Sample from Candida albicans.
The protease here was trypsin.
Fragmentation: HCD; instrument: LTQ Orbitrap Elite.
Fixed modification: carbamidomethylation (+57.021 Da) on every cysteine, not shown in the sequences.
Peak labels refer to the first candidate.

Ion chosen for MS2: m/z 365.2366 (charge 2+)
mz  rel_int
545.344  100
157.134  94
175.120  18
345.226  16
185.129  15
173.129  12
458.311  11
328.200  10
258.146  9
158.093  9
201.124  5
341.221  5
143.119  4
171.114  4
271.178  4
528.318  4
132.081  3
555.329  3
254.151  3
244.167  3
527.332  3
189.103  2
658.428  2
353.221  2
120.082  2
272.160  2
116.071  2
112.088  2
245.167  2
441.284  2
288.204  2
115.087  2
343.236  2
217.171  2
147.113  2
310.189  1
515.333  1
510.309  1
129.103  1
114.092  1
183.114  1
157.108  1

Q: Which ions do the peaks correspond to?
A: 175.120 = y1 | 288.204 = y2 | 345.226 = y3 | 458.311 = y4 | 545.344 = y5 | 658.428 = y6 | 185.129 = b2 | 272.160 = b3 | 157.108 = y1-H2O | 158.093 = y1-NH3 | 271.178 = y2-NH3 | 328.200 = y3-NH3 | 441.284 = y4-NH3 | 527.332 = y5-H2O | 528.318 = y5-NH3 | 254.151 = b3-H2O | 157.134 = a2 | 244.167 = a3 | 143.119 = int(LG-CO) | 171.114 = int(LG) | 173.129 = int(IS-CO) | 183.114 = int(IS-H2O) | 201.124 = int(IS) | 258.146 = int(SLG) | 112.088 = imm(R-NH3)

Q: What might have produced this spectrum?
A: AISLGLR
Estimated probability: 99%
Could also be: nothing close

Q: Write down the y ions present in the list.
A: y1, y2, y3, y4, y5 and y6.

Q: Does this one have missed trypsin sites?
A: It has none.

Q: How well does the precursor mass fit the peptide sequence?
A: The computed m/z is 365.2345; the error is therefore +5.7 ppm.